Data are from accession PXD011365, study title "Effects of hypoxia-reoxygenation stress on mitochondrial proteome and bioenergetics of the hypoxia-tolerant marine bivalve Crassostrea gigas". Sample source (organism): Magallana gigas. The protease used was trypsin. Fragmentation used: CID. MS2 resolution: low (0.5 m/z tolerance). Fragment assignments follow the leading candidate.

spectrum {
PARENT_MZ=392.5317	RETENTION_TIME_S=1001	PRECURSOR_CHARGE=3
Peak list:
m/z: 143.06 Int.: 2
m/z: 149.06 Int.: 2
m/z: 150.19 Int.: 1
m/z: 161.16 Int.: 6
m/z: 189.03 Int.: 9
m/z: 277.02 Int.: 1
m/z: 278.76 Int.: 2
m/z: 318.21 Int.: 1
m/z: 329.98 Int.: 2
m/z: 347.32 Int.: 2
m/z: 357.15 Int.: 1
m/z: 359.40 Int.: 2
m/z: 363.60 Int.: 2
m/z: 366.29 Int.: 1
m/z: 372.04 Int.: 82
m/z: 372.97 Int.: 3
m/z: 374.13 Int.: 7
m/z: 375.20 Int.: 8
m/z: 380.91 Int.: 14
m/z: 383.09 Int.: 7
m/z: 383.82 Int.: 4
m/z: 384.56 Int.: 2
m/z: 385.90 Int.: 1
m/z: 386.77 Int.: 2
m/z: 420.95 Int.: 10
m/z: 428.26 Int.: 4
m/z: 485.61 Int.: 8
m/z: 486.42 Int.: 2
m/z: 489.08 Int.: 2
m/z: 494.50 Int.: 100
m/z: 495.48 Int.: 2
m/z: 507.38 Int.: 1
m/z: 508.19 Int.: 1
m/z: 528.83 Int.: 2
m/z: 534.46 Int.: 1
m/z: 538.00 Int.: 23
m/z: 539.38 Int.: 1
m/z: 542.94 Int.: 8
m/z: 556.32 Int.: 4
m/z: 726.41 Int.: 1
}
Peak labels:
y9^2+	494.50
y10^2+	538.00
y8^2+	420.95
b2	189.03
y9-H2O^2+ or y9-NH3^2+	485.61
a2	161.16
y4	428.26
y5	556.32
y9^3+	329.98
y10-H2O^2+	528.83
Possible peptides:
1. TSFNGLQGHSK | 99%
Modifications: none; Calculated mass: 1174.5731 Da; Precursor mass error: +0.2 ppm; Intensity explained: 50%; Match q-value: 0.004